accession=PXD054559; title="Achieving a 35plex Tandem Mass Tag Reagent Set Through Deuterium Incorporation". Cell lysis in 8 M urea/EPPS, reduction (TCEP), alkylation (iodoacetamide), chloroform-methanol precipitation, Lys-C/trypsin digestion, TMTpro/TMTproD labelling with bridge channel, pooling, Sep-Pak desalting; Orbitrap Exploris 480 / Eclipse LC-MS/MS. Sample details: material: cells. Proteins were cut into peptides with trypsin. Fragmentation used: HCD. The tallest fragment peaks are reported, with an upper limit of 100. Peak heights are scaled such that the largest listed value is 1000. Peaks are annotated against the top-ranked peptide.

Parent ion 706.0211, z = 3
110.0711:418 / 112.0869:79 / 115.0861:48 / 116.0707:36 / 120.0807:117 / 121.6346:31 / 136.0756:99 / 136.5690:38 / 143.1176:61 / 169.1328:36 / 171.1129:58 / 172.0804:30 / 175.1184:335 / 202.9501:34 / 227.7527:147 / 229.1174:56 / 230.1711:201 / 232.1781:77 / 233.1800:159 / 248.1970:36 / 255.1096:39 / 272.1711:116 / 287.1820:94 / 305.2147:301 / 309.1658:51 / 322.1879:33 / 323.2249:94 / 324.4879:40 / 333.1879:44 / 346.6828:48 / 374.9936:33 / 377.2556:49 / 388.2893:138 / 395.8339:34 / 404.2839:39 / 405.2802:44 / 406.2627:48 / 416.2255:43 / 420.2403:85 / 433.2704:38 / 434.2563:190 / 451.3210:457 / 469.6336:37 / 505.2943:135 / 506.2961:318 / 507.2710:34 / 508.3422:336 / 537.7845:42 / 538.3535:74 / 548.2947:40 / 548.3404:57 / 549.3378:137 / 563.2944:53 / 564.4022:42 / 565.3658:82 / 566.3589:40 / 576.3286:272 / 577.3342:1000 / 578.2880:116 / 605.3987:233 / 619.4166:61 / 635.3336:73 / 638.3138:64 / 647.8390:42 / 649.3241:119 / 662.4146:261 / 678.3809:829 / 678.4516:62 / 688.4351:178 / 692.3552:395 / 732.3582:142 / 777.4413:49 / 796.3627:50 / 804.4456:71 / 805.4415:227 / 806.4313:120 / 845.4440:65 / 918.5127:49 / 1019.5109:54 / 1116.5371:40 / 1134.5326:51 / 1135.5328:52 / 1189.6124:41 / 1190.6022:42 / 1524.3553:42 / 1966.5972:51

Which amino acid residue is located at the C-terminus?
Arginine (R).

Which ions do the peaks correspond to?
692.3552 [b4+]; 175.1184 [y1+]; 305.2147 [tag ion]; 805.4415 [b5+]; 732.3582 [y15-H2O++]; 649.3241 [y7+]; 578.2880 [y6+]; 420.2403 [b1+]; 112.0869 [immonium R-NH3]; 635.3336 [b3+]; 845.4440 [y9-CH4SO+]; 1019.5109 [y11-CH4SO+]; 1135.5328 [y12-CH4SO+ isotope]; 1134.5326 [y12-CH4SO+]; 796.3627 [y8+]; 918.5127 [b6+]; 777.4413 [a5+]; 333.1879 [y3+]; 416.2255 [y4-H2O+]; 1190.6022 [b9-NH3+]; 1189.6124 [b9-H2O+]; 507.2710 [b2+]

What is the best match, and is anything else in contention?
[+304.2071]-DSQGLLDSSLM[+15.9949]ASGTASR
Match confidence: secure

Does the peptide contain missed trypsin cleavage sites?
There are none.

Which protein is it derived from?
Microspherule protein 1 (MCRS1, Q96EZ8), residues 4 to 21.

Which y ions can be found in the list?
y1, y3, y6, y7 and y8.

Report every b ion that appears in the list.
b1, b2, b3, b4, b5 and b6.